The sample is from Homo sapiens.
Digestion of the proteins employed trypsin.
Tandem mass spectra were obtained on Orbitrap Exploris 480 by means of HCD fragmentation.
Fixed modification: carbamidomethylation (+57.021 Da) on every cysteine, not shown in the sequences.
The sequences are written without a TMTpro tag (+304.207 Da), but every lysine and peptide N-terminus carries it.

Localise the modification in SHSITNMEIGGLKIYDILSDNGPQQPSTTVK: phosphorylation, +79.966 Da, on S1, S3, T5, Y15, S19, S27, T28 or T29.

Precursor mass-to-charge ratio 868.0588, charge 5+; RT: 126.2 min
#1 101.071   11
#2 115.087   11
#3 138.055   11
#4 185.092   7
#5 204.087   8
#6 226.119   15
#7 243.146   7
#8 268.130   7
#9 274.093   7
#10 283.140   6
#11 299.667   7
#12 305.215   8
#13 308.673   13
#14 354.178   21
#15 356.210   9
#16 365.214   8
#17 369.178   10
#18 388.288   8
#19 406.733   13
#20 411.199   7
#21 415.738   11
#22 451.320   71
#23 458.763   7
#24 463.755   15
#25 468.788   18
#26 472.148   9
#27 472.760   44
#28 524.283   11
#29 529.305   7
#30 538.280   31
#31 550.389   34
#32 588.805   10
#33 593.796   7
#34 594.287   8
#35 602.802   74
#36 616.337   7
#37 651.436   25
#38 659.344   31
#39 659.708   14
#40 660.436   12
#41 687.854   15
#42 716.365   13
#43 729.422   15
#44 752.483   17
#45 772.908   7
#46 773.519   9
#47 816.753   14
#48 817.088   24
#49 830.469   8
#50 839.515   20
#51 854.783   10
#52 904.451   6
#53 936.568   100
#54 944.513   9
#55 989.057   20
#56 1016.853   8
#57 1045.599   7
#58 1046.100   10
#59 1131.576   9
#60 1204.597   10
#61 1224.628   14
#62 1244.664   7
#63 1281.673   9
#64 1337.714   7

Site assignment: Y15 (SHSITNMEIGGLKIY[Phospho]DILSDNGPQQPSTTVK). For b16³⁺ at 816.753, b16²⁺ at 1224.628 and b18²⁺ at 1337.714, Y15 gives a match and placement on S19 gives none. For b6²⁺ at 472.760, b7²⁺ at 538.280 and b8²⁺ at 602.802, Y15 gives a match and placement on T5 gives none. A fit to b6²⁺ at 472.760, b7²⁺ at 538.280 and b8²⁺ at 602.802 is obtained with Y15 and not with S3.

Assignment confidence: 99%
Labelled peaks: y1 (451.320), y2 (550.389), y3 (651.436), y4 (752.483), y5 (839.515), y6 (936.568), y6²⁺ (468.788), b2 (529.305), b3 (616.337), b3²⁺ (308.673), b4 (729.422), b4²⁺ (365.214), b5 (830.469), b5²⁺ (415.738), b6 (944.513), b6²⁺ (472.760), b7²⁺ (538.280), b8 (1204.597), b8²⁺ (602.802), b9²⁺ (659.344), b10²⁺ (687.854), b11²⁺ (716.365), b12²⁺ (772.908), b13²⁺ (989.057), b13³⁺ (659.708), b14²⁺ (1045.599), b16²⁺ (1224.628), b16³⁺ (816.753), b18²⁺ (1337.714), b3-H2O²⁺ (299.667), b4-H2O²⁺ (356.210), b5-H2O²⁺ (406.733), b6-H2O²⁺ (463.755), b8-H2O²⁺ (593.796), b8-NH3²⁺ (594.287), internal PS (185.092), internal PQ (226.119), internal GPQ (283.140), internal PQQ (354.178), internal GPQQ (411.199), internal IY[Phospho]D (472.148), internal GGLK (660.436), internal KIY[Phospho]D (904.451), imm. Q (101.071), cleaved tag (305.215), b16³⁺ 13C (817.088), b14²⁺ 13C (1046.100)